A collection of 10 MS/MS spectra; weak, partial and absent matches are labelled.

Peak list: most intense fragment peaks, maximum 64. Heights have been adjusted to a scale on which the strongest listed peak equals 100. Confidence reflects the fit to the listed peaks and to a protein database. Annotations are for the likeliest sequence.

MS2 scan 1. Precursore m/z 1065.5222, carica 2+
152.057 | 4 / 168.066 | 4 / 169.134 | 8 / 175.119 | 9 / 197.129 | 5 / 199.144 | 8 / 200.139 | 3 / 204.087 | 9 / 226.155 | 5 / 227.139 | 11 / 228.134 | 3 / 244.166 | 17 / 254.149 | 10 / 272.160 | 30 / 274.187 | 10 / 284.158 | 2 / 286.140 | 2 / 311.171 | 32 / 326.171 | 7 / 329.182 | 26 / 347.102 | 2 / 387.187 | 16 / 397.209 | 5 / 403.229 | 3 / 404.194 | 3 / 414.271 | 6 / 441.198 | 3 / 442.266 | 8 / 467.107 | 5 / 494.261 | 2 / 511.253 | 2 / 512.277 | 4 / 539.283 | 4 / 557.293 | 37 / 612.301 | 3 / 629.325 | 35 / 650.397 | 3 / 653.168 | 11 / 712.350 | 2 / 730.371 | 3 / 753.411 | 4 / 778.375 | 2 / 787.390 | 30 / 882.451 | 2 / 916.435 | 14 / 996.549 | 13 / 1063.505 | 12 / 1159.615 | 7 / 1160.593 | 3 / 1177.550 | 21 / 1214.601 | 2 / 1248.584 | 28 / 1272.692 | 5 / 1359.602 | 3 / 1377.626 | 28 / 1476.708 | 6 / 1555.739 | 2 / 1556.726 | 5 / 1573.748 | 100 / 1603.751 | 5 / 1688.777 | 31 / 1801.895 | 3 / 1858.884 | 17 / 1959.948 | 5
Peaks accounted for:
- y1+ +R, 175.119
- y2+ +V, 274.187
- y3+ +E, 403.229
- y5+ +PE, 629.325
- y6+ +T, 730.371
- y7+ +G, 787.390
- y8+ +E, 916.435
- y9+ +F, 1063.505
- y10+ +N, 1177.550
- y11+ +A, 1248.584
- y12+ +E, 1377.626
- y13+ +V, 1476.708
- y14+ +P, 1573.748
- y15+ +D, 1688.777
- y17+ +GL, 1858.884
- y18+ +T, 1959.948
- b2+ +[Carbamidomethyl]-IT, 272.160
- b3+ +G, 329.182
- b4+ +L, 442.266
- b5+ +D, 557.293
- b7+ +PV, 753.411
- b8+ +E, 882.451
- b11+ +ANF, 1214.601
- y5-NH3+, 612.301
- y12-H2O+, 1359.602
- y14-H2O+, 1555.739
- y14-NH3+, 1556.726
- y14-H2O++, 778.375
- b2-H2O+, 254.149
- b3-H2O+, 311.171
- b5-H2O+, 539.283
- a2+, 244.166
- a4+, 414.271
- int PV-CO, 169.134
- int PV, 197.129
- int GLD, 286.140
- int LDP, 326.171
- int TGLD, 387.187
- int PVEA, 397.209
- int DPVE, 441.198
- int PVEAN, 511.253
Leading candidate: [Carbamidomethyl]-ITGLDPVEANFEGTPEEVR
ID confidence: moderate
Not ruled out: none found

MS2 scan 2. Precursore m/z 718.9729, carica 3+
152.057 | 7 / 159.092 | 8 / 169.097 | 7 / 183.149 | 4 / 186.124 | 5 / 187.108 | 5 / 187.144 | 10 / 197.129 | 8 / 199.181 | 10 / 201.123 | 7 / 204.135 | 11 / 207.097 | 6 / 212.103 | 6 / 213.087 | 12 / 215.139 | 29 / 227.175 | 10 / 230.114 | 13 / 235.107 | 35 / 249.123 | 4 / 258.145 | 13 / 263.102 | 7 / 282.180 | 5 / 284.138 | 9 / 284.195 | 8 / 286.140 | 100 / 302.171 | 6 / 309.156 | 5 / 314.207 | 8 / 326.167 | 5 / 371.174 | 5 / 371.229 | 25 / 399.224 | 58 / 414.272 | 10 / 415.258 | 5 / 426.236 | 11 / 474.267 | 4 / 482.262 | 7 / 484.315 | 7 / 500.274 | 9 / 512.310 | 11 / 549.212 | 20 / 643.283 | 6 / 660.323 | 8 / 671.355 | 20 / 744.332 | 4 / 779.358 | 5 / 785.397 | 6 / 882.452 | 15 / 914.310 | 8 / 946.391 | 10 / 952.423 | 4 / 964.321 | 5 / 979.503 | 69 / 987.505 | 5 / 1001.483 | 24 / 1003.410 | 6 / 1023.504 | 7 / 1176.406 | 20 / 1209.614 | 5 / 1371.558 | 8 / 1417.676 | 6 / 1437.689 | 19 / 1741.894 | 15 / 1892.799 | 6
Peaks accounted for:
- y2+ +GK, 204.135
- y4+ +PL, 414.272
- y6+ +PC[Carbamidomethyl], 671.355
- y7+ +N, 785.397
- y8+ +P, 882.452
- y9+ +P, 979.503
- y17+, 1892.799
- b2+ +DF, 263.102
- b8+, 964.321
- b10+ +PD, 1176.406
- y2-H2O+, 186.124
- y2-NH3+, 187.108
- a2+, 235.107
- int PPN, 309.156
- int C[Carbamidomethyl]PL, 371.174
Leading candidate: DFSEDQGYPDPPNPC[Carbamidomethyl]PLGK + a sodium ion in place of a proton (+21.982 Da) (site open)
ID confidence: weak
Not ruled out: none found

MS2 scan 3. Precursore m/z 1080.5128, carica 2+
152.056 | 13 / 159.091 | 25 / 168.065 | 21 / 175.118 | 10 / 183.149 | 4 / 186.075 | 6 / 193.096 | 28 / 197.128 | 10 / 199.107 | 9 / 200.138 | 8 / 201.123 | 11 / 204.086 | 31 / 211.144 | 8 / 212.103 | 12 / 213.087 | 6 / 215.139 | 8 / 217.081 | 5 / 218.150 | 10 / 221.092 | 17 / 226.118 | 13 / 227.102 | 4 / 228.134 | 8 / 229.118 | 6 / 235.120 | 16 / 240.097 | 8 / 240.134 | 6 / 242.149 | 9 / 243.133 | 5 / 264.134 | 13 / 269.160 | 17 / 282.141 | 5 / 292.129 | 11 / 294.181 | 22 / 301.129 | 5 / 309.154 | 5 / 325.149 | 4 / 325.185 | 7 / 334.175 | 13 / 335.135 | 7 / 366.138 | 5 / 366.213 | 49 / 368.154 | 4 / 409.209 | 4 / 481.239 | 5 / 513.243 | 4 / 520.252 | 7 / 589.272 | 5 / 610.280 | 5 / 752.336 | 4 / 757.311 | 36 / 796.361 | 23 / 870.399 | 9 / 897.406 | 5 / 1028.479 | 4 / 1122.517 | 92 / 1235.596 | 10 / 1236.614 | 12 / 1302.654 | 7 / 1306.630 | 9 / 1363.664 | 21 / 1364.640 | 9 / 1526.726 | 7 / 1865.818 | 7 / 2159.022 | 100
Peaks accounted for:
- y2+ +HL, 269.160
- y3+ +P, 366.213
- y4+ +D, 481.239
- y5+ +E, 610.280
- y6+ +W, 796.361
- y7+ +T, 897.406
- y9+ +PQ, 1122.517
- y10+ +L, 1235.596
- y11+ +A, 1306.630
- y12+ +G, 1363.664
- y13+ +Y, 1526.726
- b2+ +GY, 221.092
- b3+ +I, 334.175
- b4+ +W, 520.252
- a2+, 193.096
- int GAL, 242.149
- int YGA, 292.129
- int NYG, 335.135
- int PQTW, 513.243
- int PQTWED, 757.311
- Imm-W, 159.091
Leading candidate: GYIWNYGALPQTWEDPHL
ID confidence: very strong
Not ruled out: none found
Cleavages seen: 14 of 17

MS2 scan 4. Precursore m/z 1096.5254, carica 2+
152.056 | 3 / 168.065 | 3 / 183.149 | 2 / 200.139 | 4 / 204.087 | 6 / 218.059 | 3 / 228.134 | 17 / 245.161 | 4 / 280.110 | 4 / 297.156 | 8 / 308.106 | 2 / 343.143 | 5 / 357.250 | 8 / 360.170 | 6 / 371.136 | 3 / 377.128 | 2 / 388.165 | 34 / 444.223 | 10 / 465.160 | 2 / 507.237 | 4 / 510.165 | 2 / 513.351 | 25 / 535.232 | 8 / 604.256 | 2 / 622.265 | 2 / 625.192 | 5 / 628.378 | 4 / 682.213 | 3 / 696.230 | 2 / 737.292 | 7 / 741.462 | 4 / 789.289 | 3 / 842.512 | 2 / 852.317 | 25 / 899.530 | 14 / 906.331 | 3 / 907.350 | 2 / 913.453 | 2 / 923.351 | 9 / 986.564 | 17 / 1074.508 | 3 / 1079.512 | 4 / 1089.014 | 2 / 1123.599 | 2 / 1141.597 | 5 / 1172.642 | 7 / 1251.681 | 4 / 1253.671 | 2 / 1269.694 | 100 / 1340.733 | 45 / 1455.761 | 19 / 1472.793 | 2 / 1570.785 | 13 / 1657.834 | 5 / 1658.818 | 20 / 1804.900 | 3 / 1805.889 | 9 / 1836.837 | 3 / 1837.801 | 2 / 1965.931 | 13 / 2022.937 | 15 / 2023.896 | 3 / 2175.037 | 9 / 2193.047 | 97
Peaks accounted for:
- y3+ +PLK, 357.250
- y4+ +R, 513.351
- y5+ +D, 628.378
- y6+ +L, 741.462
- y7+ +T, 842.512
- y8+ +G, 899.530
- y9+ +S, 986.564
- y10+ +W, 1172.642
- y11+ +P, 1269.694
- y12+ +A, 1340.733
- y13+ +D, 1455.761
- y14+ +D, 1570.785
- y16+ +FS, 1804.900
- b2+ +[Carbamidomethyl]-LG, 228.134
- b3+ +C[Carbamidomethyl], 388.165
- b4+ +F, 535.232
- b5+ +S, 622.265
- b6+ +D, 737.292
- b7+ +D, 852.317
- b8+ +A, 923.351
- y11-H2O+, 1251.681
- b5-H2O+, 604.256
- a2+, 200.139
- a3+, 360.170
- a4+, 507.237
- int GC[Carbamidomethyl], 218.059
- int C[Carbamidomethyl]F-CO, 280.110
- int C[Carbamidomethyl]F, 308.106
- int FSDD, 465.160
- int C[Carbamidomethyl]FSD, 510.165
Leading candidate: [Carbamidomethyl]-LGC[Carbamidomethyl]FSDDAPWSGTLDRPLK
ID confidence: moderate
Not ruled out: none found

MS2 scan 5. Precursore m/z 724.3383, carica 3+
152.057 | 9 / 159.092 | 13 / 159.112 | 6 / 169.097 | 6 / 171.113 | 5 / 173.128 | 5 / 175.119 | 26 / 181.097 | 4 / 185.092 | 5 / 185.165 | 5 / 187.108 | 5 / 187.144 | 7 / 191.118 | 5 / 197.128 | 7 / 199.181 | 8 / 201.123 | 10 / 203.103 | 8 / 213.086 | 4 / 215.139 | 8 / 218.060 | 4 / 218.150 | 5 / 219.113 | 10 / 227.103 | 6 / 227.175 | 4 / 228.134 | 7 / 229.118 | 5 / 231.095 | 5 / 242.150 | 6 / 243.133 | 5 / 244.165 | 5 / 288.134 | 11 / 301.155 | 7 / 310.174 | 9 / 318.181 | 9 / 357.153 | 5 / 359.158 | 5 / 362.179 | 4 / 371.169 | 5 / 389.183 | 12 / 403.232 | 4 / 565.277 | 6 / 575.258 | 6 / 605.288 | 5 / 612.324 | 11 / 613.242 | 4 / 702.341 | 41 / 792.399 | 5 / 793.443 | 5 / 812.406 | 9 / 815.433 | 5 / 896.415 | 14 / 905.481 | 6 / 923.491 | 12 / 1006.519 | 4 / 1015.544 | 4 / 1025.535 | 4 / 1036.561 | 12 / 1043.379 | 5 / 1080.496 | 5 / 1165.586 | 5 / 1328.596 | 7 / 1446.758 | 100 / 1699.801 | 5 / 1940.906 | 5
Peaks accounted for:
- y1+ +R, 175.119
- y3+ +ID, 403.232
- y5+ +SD, 605.288
- y6+ +P, 702.341
- y7+ +L, 815.433
- y9+ +SL, 1015.544
- y15+, 1699.801
- y17+ +QL, 1940.906
- b2+ +TE, 231.095
- b3+ +Q, 359.158
- b9+, 1043.379
- b2-H2O+, 213.086
- a2+, 203.103
Leading candidate: TEQLTDSTEISLLPSDIDR with a calcium ion in place of two protons (+37.947 Da) (unlocalised)
ID confidence: strong
Not ruled out: none found

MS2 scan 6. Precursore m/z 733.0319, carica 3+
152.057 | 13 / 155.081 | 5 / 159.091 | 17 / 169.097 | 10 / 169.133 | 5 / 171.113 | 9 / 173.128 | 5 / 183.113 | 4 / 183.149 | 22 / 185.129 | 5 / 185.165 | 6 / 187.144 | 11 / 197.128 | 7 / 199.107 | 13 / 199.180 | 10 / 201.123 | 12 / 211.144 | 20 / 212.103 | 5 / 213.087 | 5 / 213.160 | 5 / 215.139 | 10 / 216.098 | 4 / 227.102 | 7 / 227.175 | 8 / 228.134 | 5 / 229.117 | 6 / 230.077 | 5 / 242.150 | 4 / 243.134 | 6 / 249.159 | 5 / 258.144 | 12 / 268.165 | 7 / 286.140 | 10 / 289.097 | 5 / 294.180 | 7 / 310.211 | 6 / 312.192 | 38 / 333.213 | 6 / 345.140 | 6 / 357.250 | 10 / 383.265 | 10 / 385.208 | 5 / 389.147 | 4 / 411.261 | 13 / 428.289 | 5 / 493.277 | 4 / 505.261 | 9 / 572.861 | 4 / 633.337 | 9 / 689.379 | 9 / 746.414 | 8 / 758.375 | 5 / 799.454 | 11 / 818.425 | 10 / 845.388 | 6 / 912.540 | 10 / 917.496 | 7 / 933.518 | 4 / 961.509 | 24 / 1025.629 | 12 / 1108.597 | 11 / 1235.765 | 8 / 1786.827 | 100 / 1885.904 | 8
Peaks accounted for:
- y3+ +SVK, 333.213
- y5+ +GD, 505.261
- y7+ +AL, 689.379
- y8+ +E, 818.425
- y9+ +V, 917.496
- y16++, 845.388
- y17+ +P, 1786.827
- y18+ +V, 1885.904
- b2+ +TP, 199.107
- b3+ +L, 312.192
- b4+ +V, 411.261
- b3-H2O+, 294.180
- a2+, 171.113
- a4+, 383.265
- int ALG, 242.150
- int SGI, 258.144
- int LGD, 286.140
- int PLV, 310.211
Leading candidate: TPLVPGFEC[Carbamidomethyl]SGIVEALGDSVK plus a sodium ion in place of a proton (+21.982 Da), site not determined
ID confidence: weak
Not ruled out: none found

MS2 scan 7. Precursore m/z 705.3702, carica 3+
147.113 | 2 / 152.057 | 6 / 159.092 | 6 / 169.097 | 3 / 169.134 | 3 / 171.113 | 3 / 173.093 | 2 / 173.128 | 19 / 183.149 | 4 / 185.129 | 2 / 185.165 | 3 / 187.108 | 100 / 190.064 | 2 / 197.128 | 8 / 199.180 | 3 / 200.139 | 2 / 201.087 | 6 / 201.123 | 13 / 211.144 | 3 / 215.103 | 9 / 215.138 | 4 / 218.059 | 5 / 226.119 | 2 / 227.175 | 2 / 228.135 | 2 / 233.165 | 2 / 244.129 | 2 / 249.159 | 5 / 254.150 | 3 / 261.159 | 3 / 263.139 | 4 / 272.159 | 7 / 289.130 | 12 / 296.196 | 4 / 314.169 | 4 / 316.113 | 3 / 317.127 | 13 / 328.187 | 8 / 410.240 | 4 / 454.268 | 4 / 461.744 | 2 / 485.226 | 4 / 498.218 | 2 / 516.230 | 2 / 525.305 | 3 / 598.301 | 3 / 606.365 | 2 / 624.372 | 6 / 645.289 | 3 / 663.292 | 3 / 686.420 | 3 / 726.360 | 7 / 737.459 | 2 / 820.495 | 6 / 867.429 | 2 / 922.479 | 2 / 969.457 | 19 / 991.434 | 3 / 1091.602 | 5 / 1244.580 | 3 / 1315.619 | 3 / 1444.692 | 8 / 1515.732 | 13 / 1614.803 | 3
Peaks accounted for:
- y2+ +PA, 187.108
- b2+ +SL, 201.123
- b3+ +A, 272.159
- b5+ +ED, 516.230
- b6+ +F, 663.292
- b9+ +AEQ, 991.434
- b13+, 1444.692
- b14+ +A, 1515.732
- b15+ +V, 1614.803
- y2-H2O+, 169.097
- b3-H2O+, 254.150
- b5-H2O+, 498.218
- b6-H2O+, 645.289
- a2+, 173.128
- int VP-CO, 169.134
- int AV, 171.113
- int AE-CO, 173.093
- int PI-CO, 183.149
- int LA, 185.129
- int VP, 197.128
- int AE, 201.087
- int PI, 211.144
- int IT, 215.138
- int QP, 226.119
- int KD, 244.129
- int LAE, 314.169
- int AED, 316.113
- int PIKD, 454.268
- int PIKDA, 525.305
- int PIKDAV, 624.372
Leading candidate: SLAEDFAEQPIKDAVITVPA
ID confidence: strong
Not ruled out: none found
Cleavages seen: 9 of 19

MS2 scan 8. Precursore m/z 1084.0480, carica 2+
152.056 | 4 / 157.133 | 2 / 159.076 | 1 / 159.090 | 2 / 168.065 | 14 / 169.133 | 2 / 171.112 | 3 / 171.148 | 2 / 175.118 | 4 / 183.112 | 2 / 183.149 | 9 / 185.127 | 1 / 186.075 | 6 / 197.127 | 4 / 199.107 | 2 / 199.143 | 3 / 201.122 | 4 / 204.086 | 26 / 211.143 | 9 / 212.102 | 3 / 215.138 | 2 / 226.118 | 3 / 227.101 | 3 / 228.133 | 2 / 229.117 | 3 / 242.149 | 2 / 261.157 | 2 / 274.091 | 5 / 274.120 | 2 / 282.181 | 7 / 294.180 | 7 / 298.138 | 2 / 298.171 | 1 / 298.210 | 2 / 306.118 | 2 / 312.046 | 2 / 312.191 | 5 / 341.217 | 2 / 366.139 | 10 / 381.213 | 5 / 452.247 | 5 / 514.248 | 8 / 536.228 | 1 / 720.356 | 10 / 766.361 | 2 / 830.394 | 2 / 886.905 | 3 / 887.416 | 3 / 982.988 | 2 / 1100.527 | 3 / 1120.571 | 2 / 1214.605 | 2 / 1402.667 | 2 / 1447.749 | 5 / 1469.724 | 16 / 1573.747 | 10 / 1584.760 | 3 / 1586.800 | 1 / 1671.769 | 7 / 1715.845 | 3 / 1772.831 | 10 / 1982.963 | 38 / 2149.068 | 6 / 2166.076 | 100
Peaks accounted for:
- y2+ +FK, 294.180
- y3+ +S, 381.213
- y4+ +A, 452.247
- y8+, 830.394
- y15+, 1469.724
- y16+ +D, 1584.760
- y17+ +S, 1671.769
- y18+ +T, 1772.831
- y18++, 886.905
- y20+ +PI, 1982.963
- b2+ +LA, 185.127
- b3+ +P, 282.181
- b18+, 1715.845
- y20-H2O++, 982.988
- b16-H2O+, 1447.749
- a2+, 157.133
- int AVG, 228.133
- int AAV, 242.149
- int PIT, 312.191
- int PITSD, 514.248
Leading candidate: LAPITSDPTEAAAVGAVEASFK and a sodium ion in place of a proton (+21.982 Da), position not fixed by the fragments
ID confidence: weak
Not ruled out: none found

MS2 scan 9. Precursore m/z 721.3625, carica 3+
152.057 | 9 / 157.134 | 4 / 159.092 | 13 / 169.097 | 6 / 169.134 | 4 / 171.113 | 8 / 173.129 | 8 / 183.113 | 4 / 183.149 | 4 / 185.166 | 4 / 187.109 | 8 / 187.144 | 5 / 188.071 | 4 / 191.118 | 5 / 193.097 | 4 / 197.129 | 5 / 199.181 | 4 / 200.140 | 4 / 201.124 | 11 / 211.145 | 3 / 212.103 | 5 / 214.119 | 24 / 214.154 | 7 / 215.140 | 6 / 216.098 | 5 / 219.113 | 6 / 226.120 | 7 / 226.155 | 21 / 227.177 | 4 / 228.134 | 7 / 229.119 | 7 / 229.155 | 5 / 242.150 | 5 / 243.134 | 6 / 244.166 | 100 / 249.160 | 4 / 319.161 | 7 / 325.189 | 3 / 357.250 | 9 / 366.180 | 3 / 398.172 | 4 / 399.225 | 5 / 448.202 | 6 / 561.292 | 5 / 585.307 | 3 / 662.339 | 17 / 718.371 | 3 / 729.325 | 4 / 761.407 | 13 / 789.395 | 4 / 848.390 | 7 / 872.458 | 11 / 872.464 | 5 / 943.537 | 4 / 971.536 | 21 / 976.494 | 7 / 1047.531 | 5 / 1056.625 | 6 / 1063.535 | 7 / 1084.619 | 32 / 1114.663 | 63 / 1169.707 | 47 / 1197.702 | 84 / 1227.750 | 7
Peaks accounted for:
- y3+ +GDK, 319.161
- y4+ +E, 448.202
- y5+ +L, 561.292
- y6+ +T, 662.339
- y7+ +V, 761.407
- y9+ +SQ, 976.494
- y10+ +A, 1047.531
- y15++, 789.395
- b2+ +GL, 171.113
- b4+ +LD, 399.225
- b5+ +W, 585.307
- Imm-W, 159.092
Leading candidate: GLLDWPQGTFASQVTLEGDK
ID confidence: strong
Not ruled out: none found
Cleavages seen: 10 of 19

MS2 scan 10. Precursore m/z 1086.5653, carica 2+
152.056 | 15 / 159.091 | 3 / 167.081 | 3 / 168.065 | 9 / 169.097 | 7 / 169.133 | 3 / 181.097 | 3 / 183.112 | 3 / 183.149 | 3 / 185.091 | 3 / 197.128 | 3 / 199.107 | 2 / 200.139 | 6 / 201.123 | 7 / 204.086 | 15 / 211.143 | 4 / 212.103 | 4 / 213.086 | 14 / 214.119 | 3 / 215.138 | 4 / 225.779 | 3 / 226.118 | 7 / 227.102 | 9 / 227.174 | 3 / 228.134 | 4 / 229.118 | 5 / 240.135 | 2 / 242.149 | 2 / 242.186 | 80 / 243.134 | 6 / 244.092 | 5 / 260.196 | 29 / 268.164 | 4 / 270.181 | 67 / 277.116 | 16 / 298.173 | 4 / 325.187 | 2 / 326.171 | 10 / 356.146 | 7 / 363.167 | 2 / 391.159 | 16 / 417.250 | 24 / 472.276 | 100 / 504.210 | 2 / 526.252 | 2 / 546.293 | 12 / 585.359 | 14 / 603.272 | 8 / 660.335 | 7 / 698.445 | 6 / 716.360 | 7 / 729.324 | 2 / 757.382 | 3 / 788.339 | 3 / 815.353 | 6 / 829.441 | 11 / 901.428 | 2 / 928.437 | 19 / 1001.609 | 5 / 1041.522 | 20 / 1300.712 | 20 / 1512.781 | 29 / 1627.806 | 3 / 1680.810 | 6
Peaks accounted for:
- y2+ +LK, 260.196
- y4+ +PD, 472.276
- y5+ +I, 585.359
- y6+ +L, 698.445
- y9+ +GFV, 1001.609
- y12+ +PSD, 1300.712
- y14+ +PD, 1512.781
- b2+ +[Carbamidomethyl]-IV, 270.181
- b3+ +F, 417.250
- b4+ +E, 546.293
- b5+ +N, 660.335
- b6+ +P, 757.382
- a2+, 242.186
- int PS-H2O, 167.081
- int IP-CO, 183.149
- int PS, 185.091
- int DL-CO, 201.123
- int IP, 211.143
- int NP, 212.103
- int PD, 213.086
- int LI, 227.174
- int DL, 229.118
- int EN, 244.092
- int FE, 277.116
- int IPD, 326.171
- int FEN, 391.159
- int PSDGF, 504.210
Leading candidate: [Carbamidomethyl]-IVFENPDPSDGFVLIPDLK
ID confidence: moderate
Not ruled out: none found

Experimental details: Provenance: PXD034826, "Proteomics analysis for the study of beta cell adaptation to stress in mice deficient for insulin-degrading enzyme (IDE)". The sample material stems from Mus musculus. The proteins were cleaved with trypsin. Analysis was carried out on timsTOF. Fragments with a clear isotope pattern were recalculated as singly charged ions.